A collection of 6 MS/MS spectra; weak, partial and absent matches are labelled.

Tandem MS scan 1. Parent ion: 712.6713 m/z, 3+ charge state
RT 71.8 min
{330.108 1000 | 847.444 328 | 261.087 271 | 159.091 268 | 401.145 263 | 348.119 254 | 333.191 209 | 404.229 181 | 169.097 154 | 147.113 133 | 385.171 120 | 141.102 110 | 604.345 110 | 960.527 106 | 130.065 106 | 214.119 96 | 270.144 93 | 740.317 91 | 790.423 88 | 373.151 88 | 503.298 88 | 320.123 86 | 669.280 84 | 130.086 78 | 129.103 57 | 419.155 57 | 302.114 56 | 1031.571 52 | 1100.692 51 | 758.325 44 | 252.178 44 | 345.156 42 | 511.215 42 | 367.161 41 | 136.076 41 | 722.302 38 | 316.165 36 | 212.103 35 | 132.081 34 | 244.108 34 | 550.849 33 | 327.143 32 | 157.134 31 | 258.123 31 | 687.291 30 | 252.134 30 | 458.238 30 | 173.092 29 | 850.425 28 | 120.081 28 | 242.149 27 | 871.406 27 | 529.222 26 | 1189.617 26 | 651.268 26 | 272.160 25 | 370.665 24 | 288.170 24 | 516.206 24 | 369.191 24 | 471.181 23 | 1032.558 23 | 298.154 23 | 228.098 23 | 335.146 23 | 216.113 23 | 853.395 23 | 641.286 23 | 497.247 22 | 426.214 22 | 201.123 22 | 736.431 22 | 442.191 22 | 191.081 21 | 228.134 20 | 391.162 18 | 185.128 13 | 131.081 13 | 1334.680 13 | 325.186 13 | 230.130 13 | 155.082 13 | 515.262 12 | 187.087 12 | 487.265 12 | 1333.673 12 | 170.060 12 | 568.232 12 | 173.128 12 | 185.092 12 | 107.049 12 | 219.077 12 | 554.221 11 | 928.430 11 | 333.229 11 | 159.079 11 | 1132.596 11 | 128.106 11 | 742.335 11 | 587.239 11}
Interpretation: YD(-h2o)SAPATDGSGTALGWTVAWK, probability 85%
PTMs: dehydration on D2
Calculated monoisotopic mass: 2134.9960 Da
Cleavages seen: 15 of 20
Fragment ions:
mz,ion
129.10,y1-H2O
130.09,y1-NH3
136.08,immonium Y
141.10,AP-CO internal
147.11,y1
155.08,AT-H2O internal
157.13,AL-CO internal
159.09,immonium W
169.10,AP internal
173.09,AT internal
173.13,TV-CO internal
185.13,AL internal
201.12,TV internal
216.11,GW-CO internal
230.13,AW-CO internal
242.15,ALG internal
244.11,GW internal
252.13,PAT-H2O internal
258.12,AW internal
261.09,b2
270.14,PAT internal
272.16,TVA internal
316.17,y2-NH3
320.12,a3
327.14,GWT-H2O internal
330.11,b3-H2O
333.19,y2
345.16,GWT internal
348.12,b3
385.17,PATD internal
391.16,a4
401.15,b4-H2O
404.23,y3
419.16,b4
442.19,PATDG internal
458.24,LGWT internal
503.30,y4
516.21,b5
529.22,PATDGS internal
587.24,b6
604.35,y5
790.42,y6
847.44,y7
850.43,y17-H2O^2
960.53,y8
1031.57,y9
1333.67,y13
1334.68,y13 iso1

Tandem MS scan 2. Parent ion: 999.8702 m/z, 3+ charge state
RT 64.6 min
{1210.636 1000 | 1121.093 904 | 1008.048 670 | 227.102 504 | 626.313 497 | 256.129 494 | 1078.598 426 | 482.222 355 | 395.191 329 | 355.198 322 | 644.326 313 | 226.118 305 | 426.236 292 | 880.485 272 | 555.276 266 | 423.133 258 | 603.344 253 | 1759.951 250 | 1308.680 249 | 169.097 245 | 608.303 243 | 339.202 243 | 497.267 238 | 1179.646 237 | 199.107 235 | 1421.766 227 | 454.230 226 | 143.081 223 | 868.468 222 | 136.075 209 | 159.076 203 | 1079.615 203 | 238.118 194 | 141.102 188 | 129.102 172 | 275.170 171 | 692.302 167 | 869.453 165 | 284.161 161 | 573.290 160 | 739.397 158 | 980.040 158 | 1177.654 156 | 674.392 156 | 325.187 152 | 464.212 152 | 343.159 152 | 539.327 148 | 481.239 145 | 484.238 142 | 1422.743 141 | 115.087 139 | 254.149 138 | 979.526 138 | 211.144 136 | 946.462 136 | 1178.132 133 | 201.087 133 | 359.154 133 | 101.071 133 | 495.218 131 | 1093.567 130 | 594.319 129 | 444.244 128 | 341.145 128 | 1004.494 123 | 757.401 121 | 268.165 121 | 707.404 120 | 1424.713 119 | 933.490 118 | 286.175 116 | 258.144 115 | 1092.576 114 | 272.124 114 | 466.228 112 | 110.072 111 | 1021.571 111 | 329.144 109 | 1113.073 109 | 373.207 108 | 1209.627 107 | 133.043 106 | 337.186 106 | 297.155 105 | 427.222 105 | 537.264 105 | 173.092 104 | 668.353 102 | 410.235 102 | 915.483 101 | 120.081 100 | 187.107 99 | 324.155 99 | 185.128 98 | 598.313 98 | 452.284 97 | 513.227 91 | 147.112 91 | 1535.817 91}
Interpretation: AAESLTAIPEPASPQLLETPIH(cam)ASQIQK, probability 90%
PTMs: carbamidomethylation on H22
Calculated monoisotopic mass: 2996.5819 Da
Cleavages seen: 17 of 27
Fragment ions:
mz,ion
101.07,immonium Q
110.07,immonium H
115.09,a2
129.10,y1-H2O
143.08,b2
147.11,y1
238.12,PAS-H2O internal
256.13,PAS internal
258.14,y2-NH3
268.17,LTA-H2O internal
272.12,b3
275.17,y2
286.18,LTA internal
324.16,PEP internal
339.20,PQL internal
341.15,b4-H2O
359.15,b4
373.21,SLTA internal
395.19,PEPA internal
426.24,SPQL internal
452.28,PQLL internal
454.23,b5-H2O
481.24,PASPQ internal
482.22,PEPAS internal
555.28,b6-H2O
573.29,b6
594.32,PASPQL internal
603.34,y5
626.31,b7-H2O
644.33,b7
674.39,y6
739.40,b8-H2O
757.40,b8
868.47,y7
880.49,y15^2
915.48,y16-NH3^2
1008.05,y18^2
1078.60,y9
1121.09,y20^2
1177.65,y21^2
1179.65,y10
1308.68,y11
1421.77,y12
1759.95,y15

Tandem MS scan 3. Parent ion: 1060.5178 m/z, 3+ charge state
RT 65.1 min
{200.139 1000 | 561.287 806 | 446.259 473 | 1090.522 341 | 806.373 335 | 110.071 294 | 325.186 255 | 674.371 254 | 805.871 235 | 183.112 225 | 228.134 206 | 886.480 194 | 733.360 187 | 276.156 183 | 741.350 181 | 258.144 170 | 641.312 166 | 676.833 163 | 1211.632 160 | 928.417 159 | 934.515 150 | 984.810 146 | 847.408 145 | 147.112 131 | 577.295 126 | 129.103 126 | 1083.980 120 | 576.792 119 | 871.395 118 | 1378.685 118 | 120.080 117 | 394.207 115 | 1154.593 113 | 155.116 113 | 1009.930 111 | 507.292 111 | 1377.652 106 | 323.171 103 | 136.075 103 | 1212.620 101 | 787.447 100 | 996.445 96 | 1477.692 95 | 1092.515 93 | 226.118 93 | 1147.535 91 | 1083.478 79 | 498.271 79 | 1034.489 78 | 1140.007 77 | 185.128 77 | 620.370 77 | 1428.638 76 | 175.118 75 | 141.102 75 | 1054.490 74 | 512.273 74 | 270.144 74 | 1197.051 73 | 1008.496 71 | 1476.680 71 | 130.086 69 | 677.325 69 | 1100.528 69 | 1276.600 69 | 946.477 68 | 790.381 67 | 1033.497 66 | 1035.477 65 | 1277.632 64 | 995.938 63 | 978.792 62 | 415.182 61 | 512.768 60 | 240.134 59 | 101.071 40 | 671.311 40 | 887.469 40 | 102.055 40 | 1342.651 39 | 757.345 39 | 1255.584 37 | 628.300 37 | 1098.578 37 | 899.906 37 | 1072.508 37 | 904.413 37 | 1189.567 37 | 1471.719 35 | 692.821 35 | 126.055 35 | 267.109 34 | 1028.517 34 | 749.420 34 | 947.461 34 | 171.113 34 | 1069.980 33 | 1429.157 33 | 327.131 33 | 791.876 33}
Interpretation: NLPPQALIEHHEEAEEMGGYFIIN(deam)GIEK, probability 99%
PTMs: deamidation on N24
Calculated monoisotopic mass: 3178.5281 Da
Cleavages seen: 14 of 27
Fragment ions:
mz,ion
101.07,immonium Q
102.06,immonium E
110.07,immonium H
120.08,immonium F
129.10,y1-H2O
130.09,y1-NH3
136.08,immonium Y
147.11,y1
171.11,GI internal
185.13,AL internal
200.14,a2
226.12,PQ internal
228.13,b2
258.14,y2-H2O
267.11,EH internal
276.16,y2
323.17,PPQ internal
325.19,b3
394.21,PPQA internal
415.18,N(deam)GIE internal
446.26,y4
507.29,PPQAL internal
561.29,y5
674.37,y6
787.45,y7
790.38,b14^2
791.88,y14-H2O^2
934.52,y8
984.81,y26^3
1154.59,y10
1197.05,b21^2
1211.63,y11
1342.65,y12
1471.72,y13
1476.68,y26^2

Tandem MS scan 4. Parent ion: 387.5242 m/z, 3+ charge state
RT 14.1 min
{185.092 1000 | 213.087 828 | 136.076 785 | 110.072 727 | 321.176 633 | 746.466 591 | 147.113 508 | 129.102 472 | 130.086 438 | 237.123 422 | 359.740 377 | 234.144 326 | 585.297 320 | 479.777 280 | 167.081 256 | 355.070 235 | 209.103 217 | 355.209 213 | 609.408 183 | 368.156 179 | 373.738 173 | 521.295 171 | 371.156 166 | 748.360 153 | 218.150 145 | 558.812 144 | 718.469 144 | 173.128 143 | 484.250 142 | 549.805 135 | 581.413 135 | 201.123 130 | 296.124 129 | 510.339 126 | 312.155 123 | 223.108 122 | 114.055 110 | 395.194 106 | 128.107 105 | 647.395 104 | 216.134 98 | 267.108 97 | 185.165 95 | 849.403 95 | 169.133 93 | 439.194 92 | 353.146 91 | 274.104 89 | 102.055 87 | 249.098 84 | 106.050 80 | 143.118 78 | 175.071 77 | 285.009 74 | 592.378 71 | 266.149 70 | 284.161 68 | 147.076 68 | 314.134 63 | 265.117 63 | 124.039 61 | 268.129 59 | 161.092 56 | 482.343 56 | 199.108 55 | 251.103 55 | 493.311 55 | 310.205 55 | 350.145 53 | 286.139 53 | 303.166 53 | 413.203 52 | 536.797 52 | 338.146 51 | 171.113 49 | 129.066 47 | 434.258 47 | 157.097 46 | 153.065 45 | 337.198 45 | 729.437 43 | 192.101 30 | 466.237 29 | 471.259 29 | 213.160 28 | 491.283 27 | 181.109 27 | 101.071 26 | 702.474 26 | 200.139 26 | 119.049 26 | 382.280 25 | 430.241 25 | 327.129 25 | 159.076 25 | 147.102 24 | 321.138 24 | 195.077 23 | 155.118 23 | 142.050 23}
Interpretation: (+26)-DAVTYTEHAK, probability 85%
PTMs: an acetaldehyde adduct on the N-terminus
Calculated monoisotopic mass: 1159.5510 Da
Cleavages seen: 9 of 9
Fragment ions:
mz,ion
102.06,immonium E
110.07,immonium H
114.06,a1
129.10,y1-H2O
130.09,y1-NH3
136.08,immonium Y
142.05,b1
143.12,AV-CO internal
147.11,y1
171.11,AV internal
181.11,HA-CO internal
185.09,a2
195.08,b2-H2O
200.14,y2-H2O
201.12,y2-NH3
209.10,HA internal
213.09,b2
218.15,y2
237.12,TY-CO internal
249.10,EH-H2O internal
265.12,TY internal
267.11,EH internal
284.16,a3
312.16,b3
337.20,y3-H2O
338.15,EHA internal
350.15,TEH-H2O internal
355.21,y3
368.16,TEH internal
395.19,b4-H2O
413.20,b4
439.19,TEHA internal
466.24,y4-H2O
484.25,y4
585.30,y5
748.36,y6
849.40,y7

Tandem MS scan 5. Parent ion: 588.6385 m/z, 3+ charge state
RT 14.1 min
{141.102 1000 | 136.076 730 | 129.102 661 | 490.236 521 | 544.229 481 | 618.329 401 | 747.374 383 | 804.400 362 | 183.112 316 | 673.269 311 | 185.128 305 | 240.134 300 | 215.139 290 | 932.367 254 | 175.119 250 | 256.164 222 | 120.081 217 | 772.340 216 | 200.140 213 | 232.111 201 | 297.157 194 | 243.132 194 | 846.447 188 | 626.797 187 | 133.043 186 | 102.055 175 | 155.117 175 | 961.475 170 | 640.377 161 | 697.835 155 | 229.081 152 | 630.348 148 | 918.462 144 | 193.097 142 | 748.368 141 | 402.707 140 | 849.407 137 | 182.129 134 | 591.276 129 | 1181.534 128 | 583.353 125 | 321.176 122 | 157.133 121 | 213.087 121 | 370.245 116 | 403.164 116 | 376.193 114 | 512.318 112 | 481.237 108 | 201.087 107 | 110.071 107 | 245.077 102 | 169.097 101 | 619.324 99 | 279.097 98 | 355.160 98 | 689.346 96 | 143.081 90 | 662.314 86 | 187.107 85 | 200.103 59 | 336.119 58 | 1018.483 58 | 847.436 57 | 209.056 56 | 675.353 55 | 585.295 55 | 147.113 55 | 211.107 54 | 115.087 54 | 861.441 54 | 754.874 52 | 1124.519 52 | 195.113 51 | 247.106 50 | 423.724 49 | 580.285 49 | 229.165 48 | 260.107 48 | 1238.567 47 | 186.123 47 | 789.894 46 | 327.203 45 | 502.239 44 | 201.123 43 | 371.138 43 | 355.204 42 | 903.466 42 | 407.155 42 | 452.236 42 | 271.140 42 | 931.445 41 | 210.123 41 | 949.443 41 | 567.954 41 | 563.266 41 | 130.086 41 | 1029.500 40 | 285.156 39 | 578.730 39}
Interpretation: K(cam)ALAAAGYDVEKNNSR, probability 55%; (cam)-KALAAAGYDVEKNNSR, probability 25%
The peaks do not settle the modification site.
Fragment ions for the first candidate:
mz,ion
102.06,immonium E
120.08,b2-H2O^2
136.08,immonium Y
175.12,y1
200.10,AAG internal
229.17,a2
240.13,b2-NH3
256.16,ALA internal
271.14,AAAG internal
327.20,ALAA internal
336.12,GYD internal
370.25,b3
376.19,y3
407.16,AGYD internal
423.72,y7^2
481.24,y8^2
490.24,y4
512.32,b5
583.35,b6
591.28,y10^2
618.33,y5
626.80,y11^2
640.38,b7
662.31,y12^2
697.84,y13^2
747.37,y6
789.89,y15^2
846.45,y7
918.46,b9
961.48,y8
1124.52,y9

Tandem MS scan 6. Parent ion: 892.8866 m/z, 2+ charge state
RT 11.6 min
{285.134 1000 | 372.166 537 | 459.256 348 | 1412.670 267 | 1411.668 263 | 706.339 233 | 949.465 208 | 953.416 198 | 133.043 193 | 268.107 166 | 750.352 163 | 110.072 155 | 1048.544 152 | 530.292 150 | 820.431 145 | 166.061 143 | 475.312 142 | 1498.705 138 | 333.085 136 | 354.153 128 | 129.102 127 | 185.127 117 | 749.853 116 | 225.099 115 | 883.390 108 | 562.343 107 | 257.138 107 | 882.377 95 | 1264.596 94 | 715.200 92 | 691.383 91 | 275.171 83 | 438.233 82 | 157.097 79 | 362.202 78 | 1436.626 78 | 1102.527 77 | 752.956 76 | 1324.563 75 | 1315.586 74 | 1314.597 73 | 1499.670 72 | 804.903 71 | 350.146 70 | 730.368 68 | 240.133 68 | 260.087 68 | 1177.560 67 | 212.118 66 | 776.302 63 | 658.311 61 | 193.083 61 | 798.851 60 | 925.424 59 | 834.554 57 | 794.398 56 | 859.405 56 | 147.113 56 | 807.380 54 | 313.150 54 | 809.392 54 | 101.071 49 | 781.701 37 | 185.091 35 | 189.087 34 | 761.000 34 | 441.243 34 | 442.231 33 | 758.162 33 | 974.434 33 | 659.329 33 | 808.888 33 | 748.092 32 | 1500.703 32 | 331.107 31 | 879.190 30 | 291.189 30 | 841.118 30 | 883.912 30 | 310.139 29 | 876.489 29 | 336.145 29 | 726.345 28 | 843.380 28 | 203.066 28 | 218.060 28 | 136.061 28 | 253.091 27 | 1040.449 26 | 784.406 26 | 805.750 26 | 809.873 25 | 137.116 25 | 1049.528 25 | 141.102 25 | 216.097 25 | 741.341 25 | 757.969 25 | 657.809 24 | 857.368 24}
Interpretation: STC(cam)GDSEVEEESPGK(+8)R(+10), probability 90%
PTMs: carbamidomethylation on C3, a heavy SILAC label on K15 and a heavy SILAC label on R16
Calculated monoisotopic mass: 1783.7649 Da
Cleavages seen: 10 of 15
Fragment ions:
mz,ion
133.04,immonium C(cam)
185.13,y1
189.09,b2
331.11,b3-H2O
475.31,y4
562.34,y5
691.38,y6
798.85,y14^2
820.43,y7
949.47,y8
1048.54,y9
1177.56,y10
1264.60,y11

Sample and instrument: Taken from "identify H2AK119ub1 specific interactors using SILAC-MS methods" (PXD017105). Sample origin: Homo sapiens. Sample conditions: strain: HEK293T; material: nuclear extract pull-down; extract: mononucleosome pull-down, in-gel digest; bait: H2AK119ub1 mononucleosome and unmodified H2A mononucleosome mixed. enzyme=trypsin. The mass spectrometer used was Q Exactive, with HCD as the fragmentation method.